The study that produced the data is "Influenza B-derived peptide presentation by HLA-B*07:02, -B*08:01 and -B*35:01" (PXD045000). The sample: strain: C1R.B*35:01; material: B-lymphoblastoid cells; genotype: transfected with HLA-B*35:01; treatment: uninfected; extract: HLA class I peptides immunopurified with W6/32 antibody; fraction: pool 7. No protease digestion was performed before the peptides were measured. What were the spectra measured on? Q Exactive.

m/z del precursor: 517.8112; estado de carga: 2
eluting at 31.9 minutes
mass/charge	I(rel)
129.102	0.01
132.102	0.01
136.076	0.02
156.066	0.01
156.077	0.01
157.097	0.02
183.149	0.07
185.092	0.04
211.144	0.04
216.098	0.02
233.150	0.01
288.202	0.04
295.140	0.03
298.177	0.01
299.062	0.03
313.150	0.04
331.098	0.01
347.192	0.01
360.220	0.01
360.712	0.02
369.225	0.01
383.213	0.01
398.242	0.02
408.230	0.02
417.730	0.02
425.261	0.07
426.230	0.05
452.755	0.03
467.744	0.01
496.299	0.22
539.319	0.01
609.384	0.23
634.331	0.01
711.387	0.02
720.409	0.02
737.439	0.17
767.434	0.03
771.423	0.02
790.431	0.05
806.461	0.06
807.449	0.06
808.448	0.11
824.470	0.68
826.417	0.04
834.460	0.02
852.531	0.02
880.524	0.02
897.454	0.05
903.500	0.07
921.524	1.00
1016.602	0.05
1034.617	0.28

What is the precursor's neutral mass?
In daltons, 1033.608, from (m/z − 1.00728) × 2.

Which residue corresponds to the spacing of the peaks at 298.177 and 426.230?
Between the peaks lies a gap of 128.053, matching glutamine (Q), for which the residue mass is 128.059.

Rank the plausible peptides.
LPSQLAHRL (0.99)

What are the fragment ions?
y1 132.102, internal PS-CO 157.097, a2 183.149, internal PS 185.092, b2 211.144, internal SQ 216.098, y2 288.202, internal PSQ-H2O 295.140, b3 298.177, internal PSQ 313.150, y6-NH3^2 360.712, y6^2 369.225, a4 398.242, y3 425.261, b4 426.230, y8-NH3^2 452.755, y4 496.299, b5 539.319, y5 609.384, internal PSQLAH 634.331, y6-NH3 720.409, y6 737.439, y7-H2O 806.461, y7-NH3 807.449, y7 824.470, y8 921.524

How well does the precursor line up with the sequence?
The theoretical value, m/z 517.8089, yields a relative error of +4.4 ppm.

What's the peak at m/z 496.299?
The ion at m/z 496.299 is y4, corresponding to the last 4 residues (AHRL), charge 1+.

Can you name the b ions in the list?
b2, b3, b4 and b5.